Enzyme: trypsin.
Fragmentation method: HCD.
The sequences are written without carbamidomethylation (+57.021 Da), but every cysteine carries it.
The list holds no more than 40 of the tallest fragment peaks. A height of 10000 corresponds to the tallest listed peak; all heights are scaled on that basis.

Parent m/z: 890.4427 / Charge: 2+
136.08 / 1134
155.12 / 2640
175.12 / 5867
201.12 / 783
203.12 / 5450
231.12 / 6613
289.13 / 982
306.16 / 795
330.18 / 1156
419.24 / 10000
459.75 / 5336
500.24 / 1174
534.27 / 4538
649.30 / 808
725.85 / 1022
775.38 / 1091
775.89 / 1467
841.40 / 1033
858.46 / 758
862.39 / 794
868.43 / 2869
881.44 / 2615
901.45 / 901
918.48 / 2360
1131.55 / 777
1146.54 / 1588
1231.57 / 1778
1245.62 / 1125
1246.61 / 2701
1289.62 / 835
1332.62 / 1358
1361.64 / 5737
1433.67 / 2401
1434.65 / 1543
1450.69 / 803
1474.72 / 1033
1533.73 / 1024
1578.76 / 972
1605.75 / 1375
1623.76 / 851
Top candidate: VMVTTGGTDLRDDIMR - 99%
Elemental formula: C72H126N22O26S2
Mass error: +3.0 ppm
Backbone bonds with an ion: 8 of 15
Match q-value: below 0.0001
Order taken from the database: V1-M2, T4-D9, L10-R11
What each peak is: y1 = 175.12, internal VT = 201.12, a2 = 203.12, b2 = 231.12, y2-17 = 289.13, y2 = 306.16, b3 = 330.18, y3 = 419.24, internal DLRD = 500.24, y4 = 534.27, y5 = 649.30, y13^2 = 725.85, y14^2 = 775.38, y14^2 M+1 = 775.89, b9 = 862.39, precursor-18^2 = 881.44, y7-17 = 901.45, y7 = 918.48, y11-17 = 1231.57, b12 = 1246.61, y12-17 = 1332.62, b13 = 1361.64, y13-17 = 1433.67, y13 = 1450.69, b14 = 1474.72, b15 = 1605.75